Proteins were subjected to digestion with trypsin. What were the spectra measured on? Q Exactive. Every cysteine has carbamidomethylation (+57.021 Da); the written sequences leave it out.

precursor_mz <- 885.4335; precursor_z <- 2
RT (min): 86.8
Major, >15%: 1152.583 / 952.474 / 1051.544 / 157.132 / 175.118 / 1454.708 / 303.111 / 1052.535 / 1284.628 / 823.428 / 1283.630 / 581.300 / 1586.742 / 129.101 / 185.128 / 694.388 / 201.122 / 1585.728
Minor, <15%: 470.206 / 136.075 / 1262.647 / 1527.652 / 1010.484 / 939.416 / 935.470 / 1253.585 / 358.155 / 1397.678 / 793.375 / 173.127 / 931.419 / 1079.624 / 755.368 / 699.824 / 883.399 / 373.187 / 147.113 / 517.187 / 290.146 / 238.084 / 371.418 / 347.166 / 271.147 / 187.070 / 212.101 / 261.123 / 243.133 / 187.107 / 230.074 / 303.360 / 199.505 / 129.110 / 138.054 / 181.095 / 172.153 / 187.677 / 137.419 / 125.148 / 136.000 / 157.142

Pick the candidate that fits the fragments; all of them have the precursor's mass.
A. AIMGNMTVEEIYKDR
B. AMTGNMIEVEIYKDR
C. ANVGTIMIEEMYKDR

A, AIMGNMTVEEIYKDR. Count the b and y ions that match: 15 for A, 6 for B and 3 for C.

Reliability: 0.99
Peak annotations: 136.075 (Y immonium) | 157.132 (a2) | 173.127 (TV-CO internal) | 175.118 (y1) | 185.128 (b2) | 201.122 (TV internal) | 243.133 (EI internal) | 290.146 (y2) | 303.111 (MGN internal) | 373.187 (b4) | 470.206 (b5-NH3) | 581.300 (y4) | 694.388 (y5) | 793.375 (y13(2+)) | 823.428 (y6) | 952.474 (y7) | 1051.544 (y8) | 1152.583 (y9) | 1283.630 (y10) | 1284.628 (y10 M+1) | 1397.678 (y11) | 1454.708 (y12) | 1585.728 (y13) | 1586.742 (y13 M+1)